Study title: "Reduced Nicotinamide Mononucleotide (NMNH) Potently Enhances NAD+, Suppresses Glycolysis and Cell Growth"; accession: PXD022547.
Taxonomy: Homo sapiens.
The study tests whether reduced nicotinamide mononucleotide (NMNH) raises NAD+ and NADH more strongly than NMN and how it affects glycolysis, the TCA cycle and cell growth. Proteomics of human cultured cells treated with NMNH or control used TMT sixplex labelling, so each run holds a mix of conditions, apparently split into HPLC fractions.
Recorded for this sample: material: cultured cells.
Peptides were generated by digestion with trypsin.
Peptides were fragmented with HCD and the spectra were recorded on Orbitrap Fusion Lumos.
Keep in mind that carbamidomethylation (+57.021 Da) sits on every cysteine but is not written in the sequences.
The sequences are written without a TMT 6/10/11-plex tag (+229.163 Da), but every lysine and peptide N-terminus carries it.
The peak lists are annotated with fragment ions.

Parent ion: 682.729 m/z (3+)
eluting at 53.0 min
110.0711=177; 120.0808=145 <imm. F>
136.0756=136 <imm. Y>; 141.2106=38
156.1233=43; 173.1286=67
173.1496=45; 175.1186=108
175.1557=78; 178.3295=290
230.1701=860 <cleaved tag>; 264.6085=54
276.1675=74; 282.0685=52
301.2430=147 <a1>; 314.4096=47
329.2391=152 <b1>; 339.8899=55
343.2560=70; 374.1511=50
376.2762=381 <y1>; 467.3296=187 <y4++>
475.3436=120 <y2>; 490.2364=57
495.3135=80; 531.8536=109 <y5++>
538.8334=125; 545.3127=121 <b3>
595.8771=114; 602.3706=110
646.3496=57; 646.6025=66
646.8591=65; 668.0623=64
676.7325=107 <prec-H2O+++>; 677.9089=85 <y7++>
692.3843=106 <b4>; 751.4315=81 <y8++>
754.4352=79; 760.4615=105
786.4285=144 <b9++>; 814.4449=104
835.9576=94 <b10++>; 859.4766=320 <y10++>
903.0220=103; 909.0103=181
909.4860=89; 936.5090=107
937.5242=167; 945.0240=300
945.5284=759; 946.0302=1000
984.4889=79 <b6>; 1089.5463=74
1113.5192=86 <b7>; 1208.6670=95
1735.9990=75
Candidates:
- VSEFYEETKVK [near certain, 99%]
Mods: only the fixed ones
Formula: C86[13C]12H155N16[15N]3O27
Calculated monoisotopic mass: 2045.1653 Da
Explained intensity: 40%
Backbone bonds with an ion: 7 of 10
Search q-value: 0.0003
Source protein: Probable bifunctional dTTP/UTP pyrophosphatase/methyltransferase protein (ASMTL, O95671)
Position in protein: 141-151
Species: Homo sapiens
Measured neutral mass: 2045.165 Da
Order not fixed by the main ion series: S2-E3, Y5-E6, T8-K9